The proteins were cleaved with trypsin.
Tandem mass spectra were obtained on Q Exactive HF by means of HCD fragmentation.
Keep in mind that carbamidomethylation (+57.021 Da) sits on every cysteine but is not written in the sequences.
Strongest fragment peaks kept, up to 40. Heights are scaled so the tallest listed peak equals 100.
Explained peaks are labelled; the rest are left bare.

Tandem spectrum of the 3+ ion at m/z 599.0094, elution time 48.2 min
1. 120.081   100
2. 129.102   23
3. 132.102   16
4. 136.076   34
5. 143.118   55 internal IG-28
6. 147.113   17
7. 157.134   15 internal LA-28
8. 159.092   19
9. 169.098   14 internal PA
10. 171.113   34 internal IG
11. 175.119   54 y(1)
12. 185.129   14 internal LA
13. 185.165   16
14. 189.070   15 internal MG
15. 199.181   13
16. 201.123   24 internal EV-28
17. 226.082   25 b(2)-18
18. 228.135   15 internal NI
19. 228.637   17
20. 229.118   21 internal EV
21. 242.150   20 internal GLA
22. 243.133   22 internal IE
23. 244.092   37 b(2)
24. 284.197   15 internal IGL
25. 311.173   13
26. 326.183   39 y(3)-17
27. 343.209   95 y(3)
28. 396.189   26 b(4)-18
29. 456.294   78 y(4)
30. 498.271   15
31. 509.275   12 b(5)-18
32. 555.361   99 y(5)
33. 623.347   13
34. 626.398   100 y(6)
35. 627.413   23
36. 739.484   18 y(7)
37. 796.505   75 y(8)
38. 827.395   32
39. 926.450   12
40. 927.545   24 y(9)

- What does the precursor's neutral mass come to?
  That works out to 1794.006 Da: (m/z − 1.00728) × 3.

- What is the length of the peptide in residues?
  17 residues long.

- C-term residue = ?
  Arginine [R].

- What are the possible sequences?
  ENIGLIEVMGLAVLPAR
Probability: 99%

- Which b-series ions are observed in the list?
  b2.